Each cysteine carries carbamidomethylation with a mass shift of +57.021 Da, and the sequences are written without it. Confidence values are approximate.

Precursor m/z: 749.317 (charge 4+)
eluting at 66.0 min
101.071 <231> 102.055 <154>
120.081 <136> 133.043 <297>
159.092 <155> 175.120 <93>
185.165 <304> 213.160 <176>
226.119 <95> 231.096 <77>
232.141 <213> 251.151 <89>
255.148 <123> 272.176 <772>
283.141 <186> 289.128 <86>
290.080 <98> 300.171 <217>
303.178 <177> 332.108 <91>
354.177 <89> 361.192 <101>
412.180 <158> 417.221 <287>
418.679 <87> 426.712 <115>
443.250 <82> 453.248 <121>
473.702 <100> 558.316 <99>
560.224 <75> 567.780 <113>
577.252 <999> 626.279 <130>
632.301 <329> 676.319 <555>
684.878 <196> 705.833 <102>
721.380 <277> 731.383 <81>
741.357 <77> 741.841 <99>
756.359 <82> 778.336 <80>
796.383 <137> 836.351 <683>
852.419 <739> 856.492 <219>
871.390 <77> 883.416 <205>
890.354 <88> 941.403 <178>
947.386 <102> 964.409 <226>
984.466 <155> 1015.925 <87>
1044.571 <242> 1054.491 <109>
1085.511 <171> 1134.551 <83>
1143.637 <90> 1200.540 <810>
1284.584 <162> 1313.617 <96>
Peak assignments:
y1 175.120
y2 232.141
y3 303.178
y4 417.221
y5 577.252
y5^2 289.128
y6 676.319
y7 836.351
y7^2 418.679
y8 964.409
b2 251.151
b5 558.316
b6 721.380
b6^2 361.192
b7 852.419
b7^2 426.712
b10 1134.551
b10^2 567.780
b11^2 632.301
b12^2 705.833
b13^2 756.359
b15^2 871.390
b17^2 1015.925
y5-17 560.224
y8-17 947.386
internal-PGQ 283.141
internal-CE 290.080
internal-TN[+0.9840]D 332.108
internal-PGQE 412.180
imm. Q 101.071
imm. E 102.055
imm. F 120.081
imm. C(cam) 133.043
Top hit: LHGHLYMPGQEFTN[+0.9840]DCEQCVCNAGR [good, 95%]
Mods: deamidation on N14 | Elemental formula: C123H184N38O42S4 | Calculated monoisotopic mass: 2993.2313 Da | Bond coverage: 17 of 24 | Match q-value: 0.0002 | Protein's organism: Mus musculus | Neutral mass: 2993.239 Da | Residues the ladder does not order: L1-H2, G3-L5, P8-Q10, N14-D15, C16-E17

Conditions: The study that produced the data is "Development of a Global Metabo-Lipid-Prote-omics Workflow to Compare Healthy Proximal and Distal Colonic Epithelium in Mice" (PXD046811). Organism(s): Mus musculus. Experimental condition: genotype: wild type; health: healthy. Enzymatic digestion was performed using trypsin. Fragment spectra were generated by HCD and measured on Q Exactive HF-X.